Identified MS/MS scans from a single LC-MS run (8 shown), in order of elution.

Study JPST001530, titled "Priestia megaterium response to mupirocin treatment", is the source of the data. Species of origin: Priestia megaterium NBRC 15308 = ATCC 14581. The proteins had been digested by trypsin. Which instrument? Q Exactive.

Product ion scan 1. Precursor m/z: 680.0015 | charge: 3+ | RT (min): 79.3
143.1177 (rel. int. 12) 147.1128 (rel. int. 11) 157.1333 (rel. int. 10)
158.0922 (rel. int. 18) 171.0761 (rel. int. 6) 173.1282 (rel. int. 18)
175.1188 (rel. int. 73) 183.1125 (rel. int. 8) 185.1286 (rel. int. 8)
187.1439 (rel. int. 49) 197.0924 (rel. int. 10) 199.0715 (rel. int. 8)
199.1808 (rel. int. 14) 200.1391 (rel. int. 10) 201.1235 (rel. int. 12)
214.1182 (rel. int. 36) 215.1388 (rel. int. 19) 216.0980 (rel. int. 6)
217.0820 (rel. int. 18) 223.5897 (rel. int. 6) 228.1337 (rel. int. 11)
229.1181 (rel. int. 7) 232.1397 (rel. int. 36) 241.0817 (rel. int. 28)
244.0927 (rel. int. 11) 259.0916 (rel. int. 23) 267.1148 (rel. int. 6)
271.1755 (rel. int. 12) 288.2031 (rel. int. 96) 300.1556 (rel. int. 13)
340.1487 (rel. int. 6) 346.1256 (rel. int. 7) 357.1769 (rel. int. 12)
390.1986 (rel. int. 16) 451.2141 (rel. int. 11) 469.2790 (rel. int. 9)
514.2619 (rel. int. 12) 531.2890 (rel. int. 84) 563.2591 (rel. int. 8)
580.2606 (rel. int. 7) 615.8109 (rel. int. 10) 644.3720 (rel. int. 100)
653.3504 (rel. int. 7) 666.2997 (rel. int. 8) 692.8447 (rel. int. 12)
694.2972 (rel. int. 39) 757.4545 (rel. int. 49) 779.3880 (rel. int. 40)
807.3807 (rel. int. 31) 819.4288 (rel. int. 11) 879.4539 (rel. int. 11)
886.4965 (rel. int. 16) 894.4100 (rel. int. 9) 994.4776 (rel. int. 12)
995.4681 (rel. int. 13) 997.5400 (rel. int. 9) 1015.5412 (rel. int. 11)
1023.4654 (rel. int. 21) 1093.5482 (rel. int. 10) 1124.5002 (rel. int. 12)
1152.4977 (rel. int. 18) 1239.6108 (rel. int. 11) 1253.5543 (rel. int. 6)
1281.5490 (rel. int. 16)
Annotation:
175.1188	y1 +R
288.2031	y2 +L
531.2890	y4 +NE
644.3720	y5 +L
757.4545	y6 +I
886.4965	y7 +E
1015.5412	y8 +E
451.2141	b3 +MYR
580.2606	b4 +E
694.2972	b5 +N
807.3807	b6 +I
894.4100	b7 +S
1023.4654	b8 +E
1152.4977	b9 +E
1281.5490	b10 +E
158.0922	y1-NH3
271.1755	y2-NH3
514.2619	y4-NH3
997.5400	y8-H2O
267.1148	a2
666.2997	a5
779.3880	a6
1124.5002	a9
173.1282	int(IS-CO)
183.1125	int(IS-H2O)
199.0715	int(SE-H2O)
200.1391	int(NI-CO)
201.1235	int(IS)
216.0980	int(EN-CO)
217.0820	int(SE)
228.1337	int(NI)
241.0817	int(EE-H2O)
244.0927	int(EN)
259.0916	int(EE)
346.1256	int(SEE)
357.1769	int(ENI)
563.2591	int(YREN)
Call: MYRENISEEEILNELR
Conf.: 0.99
Calculated monoisotopic mass: 2036.9837 Da
Explained intensity: 70%
Protein's organism: Priestia megaterium

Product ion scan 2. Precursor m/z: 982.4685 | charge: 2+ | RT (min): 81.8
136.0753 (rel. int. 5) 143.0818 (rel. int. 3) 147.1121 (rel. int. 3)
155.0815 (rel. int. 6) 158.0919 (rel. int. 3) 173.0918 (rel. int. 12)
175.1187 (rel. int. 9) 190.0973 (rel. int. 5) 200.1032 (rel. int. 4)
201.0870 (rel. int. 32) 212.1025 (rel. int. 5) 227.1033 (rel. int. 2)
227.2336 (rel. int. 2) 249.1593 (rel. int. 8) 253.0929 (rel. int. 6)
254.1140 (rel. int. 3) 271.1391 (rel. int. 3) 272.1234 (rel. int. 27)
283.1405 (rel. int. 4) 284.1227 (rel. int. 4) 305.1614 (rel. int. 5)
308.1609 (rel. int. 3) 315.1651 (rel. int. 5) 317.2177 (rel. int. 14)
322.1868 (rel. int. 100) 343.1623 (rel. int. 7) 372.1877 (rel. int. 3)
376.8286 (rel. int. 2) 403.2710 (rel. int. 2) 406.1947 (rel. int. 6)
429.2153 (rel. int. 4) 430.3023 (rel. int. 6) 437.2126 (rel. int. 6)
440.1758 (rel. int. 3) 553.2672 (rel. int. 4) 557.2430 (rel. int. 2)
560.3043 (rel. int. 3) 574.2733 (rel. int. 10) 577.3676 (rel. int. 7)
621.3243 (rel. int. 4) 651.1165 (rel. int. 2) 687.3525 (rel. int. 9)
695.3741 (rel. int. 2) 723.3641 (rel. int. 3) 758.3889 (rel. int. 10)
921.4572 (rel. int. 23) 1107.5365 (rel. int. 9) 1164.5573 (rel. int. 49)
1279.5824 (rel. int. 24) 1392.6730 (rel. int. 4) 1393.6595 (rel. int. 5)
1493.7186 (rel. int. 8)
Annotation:
175.1187	y1 +R
322.1868	y2 +F
437.2126	y3 +D
574.2733	y4 +H
687.3525	y5 +L
758.3889	y6 +A
921.4572	y7 +Y
1107.5365	y8 +W
1164.5573	y9 +G
1279.5824	y10 +D
1392.6730	y11 +L
1493.7186	y12 +T
201.0870	b2 +AE
272.1234	b3 +A
343.1623	b4 +A
158.0919	y1-NH3
305.1614	y2-NH3
557.2430	y4-NH3
254.1140	b3-H2O
173.0918	a2
315.1651	a4
143.0818	int(AA)
200.1032	int(AQ)
253.0929	int(HD)
271.1391	int(AAQ)
372.1877	int(AAQT)
136.0753	Y immonium
Call: AEAAQTLDGWYALHDFR
Conf.: 0.99
Calculated monoisotopic mass: 1962.9224 Da
Explained intensity: 77%
Protein's organism: Priestia megaterium

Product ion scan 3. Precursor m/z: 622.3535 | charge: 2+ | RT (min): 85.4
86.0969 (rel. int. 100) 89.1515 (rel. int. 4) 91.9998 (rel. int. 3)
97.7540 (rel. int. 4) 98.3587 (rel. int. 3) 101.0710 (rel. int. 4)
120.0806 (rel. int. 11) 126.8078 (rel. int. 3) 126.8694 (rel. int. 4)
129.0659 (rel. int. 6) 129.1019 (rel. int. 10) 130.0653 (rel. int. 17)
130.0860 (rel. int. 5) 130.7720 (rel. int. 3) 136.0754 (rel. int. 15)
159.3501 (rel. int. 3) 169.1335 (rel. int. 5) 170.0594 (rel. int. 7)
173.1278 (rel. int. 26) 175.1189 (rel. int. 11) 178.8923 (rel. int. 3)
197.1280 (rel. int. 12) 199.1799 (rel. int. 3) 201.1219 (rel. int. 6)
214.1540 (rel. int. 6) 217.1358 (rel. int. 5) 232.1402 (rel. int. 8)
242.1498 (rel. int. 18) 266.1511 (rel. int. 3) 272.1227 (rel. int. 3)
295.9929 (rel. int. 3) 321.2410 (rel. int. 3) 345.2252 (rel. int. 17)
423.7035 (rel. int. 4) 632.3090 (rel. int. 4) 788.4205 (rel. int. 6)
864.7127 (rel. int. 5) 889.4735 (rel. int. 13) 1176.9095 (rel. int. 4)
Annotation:
175.1189	y1 +R
232.1402	y2 +G
345.2252	y3 +L
788.4205	y7
889.4735	y8 +T
129.0659	b2 +AG
242.1498	b3 +L
101.0710	a2
214.1540	a3
173.1278	int(SI-CO)
201.1219	int(SI)
86.0969	L/I immonium
Call: AGLLTSIQDLGR
Conf.: 0.99
Calculated monoisotopic mass: 1242.6932 Da
Explained intensity: 59%
Protein's organism: Priestia megaterium

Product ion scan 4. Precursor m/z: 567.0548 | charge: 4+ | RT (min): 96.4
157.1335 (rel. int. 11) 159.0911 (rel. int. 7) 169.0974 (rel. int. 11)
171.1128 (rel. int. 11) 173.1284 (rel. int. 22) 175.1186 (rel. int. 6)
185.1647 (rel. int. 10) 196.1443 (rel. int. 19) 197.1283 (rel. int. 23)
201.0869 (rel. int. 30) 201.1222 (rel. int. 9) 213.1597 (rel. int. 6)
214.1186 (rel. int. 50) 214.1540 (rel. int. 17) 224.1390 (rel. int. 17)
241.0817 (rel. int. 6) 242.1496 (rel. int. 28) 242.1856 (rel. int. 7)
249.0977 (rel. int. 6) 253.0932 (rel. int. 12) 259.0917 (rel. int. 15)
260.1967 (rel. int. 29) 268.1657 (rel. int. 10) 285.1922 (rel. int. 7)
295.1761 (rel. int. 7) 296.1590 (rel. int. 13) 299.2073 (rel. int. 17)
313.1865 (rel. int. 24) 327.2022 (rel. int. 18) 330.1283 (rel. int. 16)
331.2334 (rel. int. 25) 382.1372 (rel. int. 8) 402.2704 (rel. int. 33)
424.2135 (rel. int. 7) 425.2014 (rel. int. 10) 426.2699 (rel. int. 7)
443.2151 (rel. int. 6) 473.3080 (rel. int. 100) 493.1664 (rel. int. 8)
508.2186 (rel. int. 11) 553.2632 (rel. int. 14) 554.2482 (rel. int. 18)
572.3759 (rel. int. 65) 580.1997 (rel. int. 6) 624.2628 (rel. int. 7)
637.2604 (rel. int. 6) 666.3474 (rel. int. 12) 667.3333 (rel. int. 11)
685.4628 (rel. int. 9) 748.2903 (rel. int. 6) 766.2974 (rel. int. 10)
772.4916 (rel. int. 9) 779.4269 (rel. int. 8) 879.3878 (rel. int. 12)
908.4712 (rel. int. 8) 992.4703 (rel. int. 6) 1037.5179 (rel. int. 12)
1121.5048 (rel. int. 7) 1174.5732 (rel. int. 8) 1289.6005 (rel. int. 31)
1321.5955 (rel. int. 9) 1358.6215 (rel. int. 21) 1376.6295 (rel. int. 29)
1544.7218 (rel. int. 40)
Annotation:
260.1967	y2 +IK
331.2334	y3 +A
402.2704	y4 +A
473.3080	y5 +A
572.3759	y6 +V
685.4628	y7 +L
772.4916	y8 +S
242.1496	b2 +QL
313.1865	b3 +A
242.1856	y2-H2O
224.1390	b2-H2O
295.1761	b3-H2O
296.1590	b3-NH3
425.2014	b4-NH3
553.2632	b5-H2O
554.2482	b5-NH3
666.3474	b6-H2O
667.3333	b6-NH3
779.4269	b7-H2O
908.4712	b8-H2O
1037.5179	b9-H2O
1174.5732	b10-H2O
1289.6005	b11-H2O
1376.6295	b12-H2O
214.1540	a2
285.1922	a3
171.1128	int(VA)
173.1284	int(SL-CO)
185.1647	int(LV-CO)
201.0869	int(AE)
201.1222	int(SL)
213.1597	int(LV)
214.1186	int(AAA)
241.0817	int(EE-H2O)
253.0932	int(HD)
259.0917	int(EE)
327.2022	int(AAAI)
330.1283	int(AEE)
382.1372	int(EHD)
443.2151	int(LAEE)
Call: QLAEELLEEHDSVSLVAAAIK
Conf.: 0.90
Calculated monoisotopic mass: 2264.1900 Da
Explained intensity: 74%
Protein's organism: Priestia megaterium

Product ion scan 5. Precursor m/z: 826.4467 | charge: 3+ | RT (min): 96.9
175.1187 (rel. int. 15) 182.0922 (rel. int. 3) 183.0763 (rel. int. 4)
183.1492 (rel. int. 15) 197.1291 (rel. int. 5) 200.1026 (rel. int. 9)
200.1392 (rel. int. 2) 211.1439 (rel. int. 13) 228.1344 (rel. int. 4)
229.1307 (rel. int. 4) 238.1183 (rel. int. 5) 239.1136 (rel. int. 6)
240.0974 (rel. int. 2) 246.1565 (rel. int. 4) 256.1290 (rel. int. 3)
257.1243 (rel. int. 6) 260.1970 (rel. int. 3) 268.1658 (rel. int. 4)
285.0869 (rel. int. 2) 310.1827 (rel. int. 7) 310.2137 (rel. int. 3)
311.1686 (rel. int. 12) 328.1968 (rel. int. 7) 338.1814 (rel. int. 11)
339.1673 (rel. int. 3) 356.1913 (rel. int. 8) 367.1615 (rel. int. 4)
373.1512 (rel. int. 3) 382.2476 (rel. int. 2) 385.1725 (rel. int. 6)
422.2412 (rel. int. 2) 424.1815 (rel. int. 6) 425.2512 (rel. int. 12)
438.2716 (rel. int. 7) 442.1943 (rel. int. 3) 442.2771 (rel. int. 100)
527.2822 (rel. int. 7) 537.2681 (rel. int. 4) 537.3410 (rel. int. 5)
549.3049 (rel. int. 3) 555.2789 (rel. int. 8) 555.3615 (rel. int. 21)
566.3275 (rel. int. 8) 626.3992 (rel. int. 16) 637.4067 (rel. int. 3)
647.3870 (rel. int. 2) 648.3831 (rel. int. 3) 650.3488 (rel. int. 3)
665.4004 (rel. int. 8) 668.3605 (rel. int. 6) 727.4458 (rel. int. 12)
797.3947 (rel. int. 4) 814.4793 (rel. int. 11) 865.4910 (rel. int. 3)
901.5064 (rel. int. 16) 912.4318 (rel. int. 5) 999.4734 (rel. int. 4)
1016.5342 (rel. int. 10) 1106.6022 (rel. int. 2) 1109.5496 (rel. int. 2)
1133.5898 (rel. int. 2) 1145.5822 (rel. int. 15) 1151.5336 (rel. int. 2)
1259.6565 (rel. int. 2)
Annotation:
175.1187	y1 +R
246.1565	y2 +A
442.2771	y4 +PV
555.3615	y5 +I
626.3992	y6 +A
727.4458	y7 +T
814.4793	y8 +S
901.5064	y9 +S
1016.5342	y10 +D
1145.5822	y11 +E
200.1026	b2 +QA
257.1243	b3 +G
356.1913	b4 +V
566.3275	b6 +PI
665.4004	b7 +V
328.1968	y3-NH3
425.2512	y4-NH3
182.0922	b2-H2O
183.0763	b2-NH3
239.1136	b3-H2O
240.0974	b3-NH3
338.1814	b4-H2O
339.1673	b4-NH3
549.3049	b6-NH3
647.3870	b7-H2O
229.1307	a3
637.4067	a7
183.1492	int(PI-CO)
197.1291	int(VP)
211.1439	int(PI)
228.1344	int(AGV)
238.1183	int(PGT-H2O)
256.1290	int(PGT)
268.1658	int(PVA)
310.2137	int(VPI)
385.1725	int(PGTE)
442.1943	int(PGTEG)
555.2789	int(PGTEGL)
Call: QAGVPIVPGTEGLIEDSSTAIPVAR
Conf.: 0.99
Calculated monoisotopic mass: 2476.3173 Da
Explained intensity: 79%
Protein's organism: Priestia megaterium

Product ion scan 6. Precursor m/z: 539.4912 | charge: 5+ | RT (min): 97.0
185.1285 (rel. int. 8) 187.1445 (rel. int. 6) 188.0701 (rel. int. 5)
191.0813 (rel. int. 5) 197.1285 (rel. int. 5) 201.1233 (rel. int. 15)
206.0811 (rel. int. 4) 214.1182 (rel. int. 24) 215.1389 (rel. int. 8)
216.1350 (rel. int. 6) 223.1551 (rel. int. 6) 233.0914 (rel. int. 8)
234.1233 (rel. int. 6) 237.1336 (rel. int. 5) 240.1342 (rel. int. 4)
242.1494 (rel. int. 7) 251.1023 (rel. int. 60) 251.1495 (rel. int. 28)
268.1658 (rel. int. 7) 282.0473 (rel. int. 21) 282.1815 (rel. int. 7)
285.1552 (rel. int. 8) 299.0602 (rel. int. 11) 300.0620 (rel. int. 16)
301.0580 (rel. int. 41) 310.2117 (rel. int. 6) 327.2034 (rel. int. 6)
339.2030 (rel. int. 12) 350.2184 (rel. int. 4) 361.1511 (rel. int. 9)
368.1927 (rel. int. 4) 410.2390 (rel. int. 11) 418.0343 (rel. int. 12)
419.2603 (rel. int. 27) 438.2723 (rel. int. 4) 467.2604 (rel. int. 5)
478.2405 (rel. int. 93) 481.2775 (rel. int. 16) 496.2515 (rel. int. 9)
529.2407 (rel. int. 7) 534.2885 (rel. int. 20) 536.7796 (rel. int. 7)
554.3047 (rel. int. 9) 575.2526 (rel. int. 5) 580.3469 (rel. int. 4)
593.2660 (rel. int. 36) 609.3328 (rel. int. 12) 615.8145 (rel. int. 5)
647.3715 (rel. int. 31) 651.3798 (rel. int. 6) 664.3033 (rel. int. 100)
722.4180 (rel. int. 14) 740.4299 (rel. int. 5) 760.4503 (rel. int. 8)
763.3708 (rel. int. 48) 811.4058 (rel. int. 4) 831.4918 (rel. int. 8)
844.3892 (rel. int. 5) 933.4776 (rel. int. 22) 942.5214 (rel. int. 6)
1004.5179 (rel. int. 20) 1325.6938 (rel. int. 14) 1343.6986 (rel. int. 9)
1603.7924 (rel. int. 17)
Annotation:
419.2603	y4
534.2885	y5 +D
647.3715	y6 +L
760.4503	y7 +L
831.4918	y8 +A
529.2407	b4
844.3892	b7 +VTD
811.4058	b15²⁺
942.5214	y9-NH3
1603.7924	b15-H2O
251.1023	a2
Call: DYIHVTDLANAHISALQALLDGSKK
Conf.: 0.90
Calculated monoisotopic mass: 2692.4184 Da
Explained intensity: 20%
Protein's organism: Priestia megaterium

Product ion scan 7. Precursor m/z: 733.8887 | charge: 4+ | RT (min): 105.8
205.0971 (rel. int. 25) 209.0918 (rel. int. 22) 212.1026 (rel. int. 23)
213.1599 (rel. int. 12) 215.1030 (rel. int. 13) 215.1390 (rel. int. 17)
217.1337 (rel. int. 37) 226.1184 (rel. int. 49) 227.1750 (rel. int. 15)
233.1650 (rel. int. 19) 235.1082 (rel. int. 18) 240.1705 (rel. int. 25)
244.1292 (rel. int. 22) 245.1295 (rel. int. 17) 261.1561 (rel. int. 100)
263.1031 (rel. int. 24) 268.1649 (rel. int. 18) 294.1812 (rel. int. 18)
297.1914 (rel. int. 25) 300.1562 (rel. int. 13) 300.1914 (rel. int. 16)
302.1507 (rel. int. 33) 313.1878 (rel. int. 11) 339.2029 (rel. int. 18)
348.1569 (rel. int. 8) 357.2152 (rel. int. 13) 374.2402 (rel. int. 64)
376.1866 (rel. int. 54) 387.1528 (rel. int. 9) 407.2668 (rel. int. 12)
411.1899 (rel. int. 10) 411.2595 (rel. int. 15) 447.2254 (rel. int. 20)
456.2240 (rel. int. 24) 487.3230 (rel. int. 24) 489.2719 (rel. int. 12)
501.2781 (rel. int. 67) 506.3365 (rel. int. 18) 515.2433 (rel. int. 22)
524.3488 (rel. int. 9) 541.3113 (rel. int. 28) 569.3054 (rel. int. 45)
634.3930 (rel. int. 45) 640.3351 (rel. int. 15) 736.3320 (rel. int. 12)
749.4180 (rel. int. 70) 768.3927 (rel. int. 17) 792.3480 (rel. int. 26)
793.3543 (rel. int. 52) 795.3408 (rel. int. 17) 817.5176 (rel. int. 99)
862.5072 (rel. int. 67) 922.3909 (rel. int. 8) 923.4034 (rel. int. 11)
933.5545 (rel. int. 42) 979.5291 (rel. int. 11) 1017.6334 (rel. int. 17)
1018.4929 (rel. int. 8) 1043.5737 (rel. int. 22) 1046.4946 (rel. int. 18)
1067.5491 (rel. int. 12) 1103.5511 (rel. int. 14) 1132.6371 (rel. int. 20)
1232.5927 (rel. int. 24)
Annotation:
261.1561	y2 +NK
374.2402	y3 +L
487.3230	y4 +L
634.3930	y5 +F
749.4180	y6 +D
862.5072	y7 +L
933.5545	y8 +A
1132.6371	y10 +AQ
300.1914	b3 +SVL
1103.5511	b10
1232.5927	b11 +E
244.1292	y2-NH3
357.2152	y3-NH3
1043.5737	y9-H2O
212.1026	int(GPG)
268.1649	int(PGI)
300.1562	int(ALD)
302.1507	int(PFG)
313.1878	int(IAQ)
339.2029	int(PGIA)
376.1866	int(LDF)
387.1528	int(QEE)
447.2254	int(ALDF)
456.2240	int(PFGPG)
489.2719	int(LDFL)
515.2433	int(EKQE)
569.3054	int(PFGPGI)
Call: SVLTSTEKQEEPFGPGIAQALDFLLNK
Conf.: 0.90
Calculated monoisotopic mass: 2931.5230 Da
Explained intensity: 51%
Protein's organism: Priestia megaterium

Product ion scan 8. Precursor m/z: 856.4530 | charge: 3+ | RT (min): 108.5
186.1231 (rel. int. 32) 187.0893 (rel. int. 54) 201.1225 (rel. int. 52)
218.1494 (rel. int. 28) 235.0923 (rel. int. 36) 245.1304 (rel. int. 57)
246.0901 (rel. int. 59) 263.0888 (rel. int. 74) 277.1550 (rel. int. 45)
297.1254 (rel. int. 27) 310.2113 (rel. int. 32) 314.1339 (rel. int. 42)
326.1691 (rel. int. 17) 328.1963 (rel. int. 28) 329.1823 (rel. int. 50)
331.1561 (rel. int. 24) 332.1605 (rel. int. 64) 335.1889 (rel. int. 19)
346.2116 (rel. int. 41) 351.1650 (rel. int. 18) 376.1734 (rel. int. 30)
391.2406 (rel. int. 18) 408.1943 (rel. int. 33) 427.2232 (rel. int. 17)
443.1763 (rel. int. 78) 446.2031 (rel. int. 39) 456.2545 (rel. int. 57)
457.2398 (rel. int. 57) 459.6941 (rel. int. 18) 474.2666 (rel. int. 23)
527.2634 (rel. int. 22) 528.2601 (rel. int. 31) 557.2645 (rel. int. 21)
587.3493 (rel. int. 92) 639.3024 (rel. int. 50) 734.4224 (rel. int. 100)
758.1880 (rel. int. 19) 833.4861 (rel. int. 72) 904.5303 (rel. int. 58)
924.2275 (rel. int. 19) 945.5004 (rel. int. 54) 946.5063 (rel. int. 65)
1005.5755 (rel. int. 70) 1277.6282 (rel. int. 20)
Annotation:
218.1494	y2 +AK
346.2116	y3 +Q
474.2666	y4 +Q
587.3493	y5 +L
734.4224	y6 +F
833.4861	y7 +V
904.5303	y8 +A
1005.5755	y9 +T
201.1225	b2 +SI
332.1605	b3 +M
446.2031	b4 +N
328.1963	y3-H2O
329.1823	y3-NH3
456.2545	y4-H2O
457.2398	y4-NH3
527.2634	b5-H2O
245.1304	int(IM)
246.0901	int(MN)
314.1339	int(PTD)
443.1763	int(PTDE)
Call: SIMNVTFTLPTDELTAVFLQQAK
Conf.: 0.99
Calculated monoisotopic mass: 2566.3353 Da
Explained intensity: 58%
Protein's organism: Priestia megaterium